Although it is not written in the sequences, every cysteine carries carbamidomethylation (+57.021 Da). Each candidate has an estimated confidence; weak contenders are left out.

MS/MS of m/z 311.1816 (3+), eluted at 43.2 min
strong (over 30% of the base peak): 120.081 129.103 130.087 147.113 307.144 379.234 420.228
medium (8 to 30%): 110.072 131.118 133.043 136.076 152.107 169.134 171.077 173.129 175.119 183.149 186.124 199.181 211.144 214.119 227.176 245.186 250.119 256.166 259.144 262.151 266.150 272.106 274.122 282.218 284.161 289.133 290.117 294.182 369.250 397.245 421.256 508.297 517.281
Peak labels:
y1: 147.113
y2: 307.144
y3: 420.228
y4: 517.281
y4^2: 259.144
b2: 227.176
y1-H2O: 129.103
y1-NH3: 130.087
y2-H2O: 289.133
y2-NH3: 290.117
b4-H2O: 397.245
a2: 199.181
Imm-C(cam): 133.043
First choice: ILTSPLCK
Reliability: 99%
Mods: only the fixed ones
Molecular formula: C41H74N10O12S
Calculated mass: 930.5208 Da
Explained intensity: 46%
Bond coverage: 5 of 7
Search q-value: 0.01
Protein match: Uteroglobin (Scgb1a1, Q06318)

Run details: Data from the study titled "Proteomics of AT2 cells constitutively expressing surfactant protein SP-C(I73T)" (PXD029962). Organism(s): Mus musculus. Conditions of this sample: strain: C57BL/6J; material: isolated lung alveolar type 2 cells; genotype: Sftpc I73T knock-in (I73T/CreERT). The protease here was trypsin. Instrument: Q Exactive HF, HCD.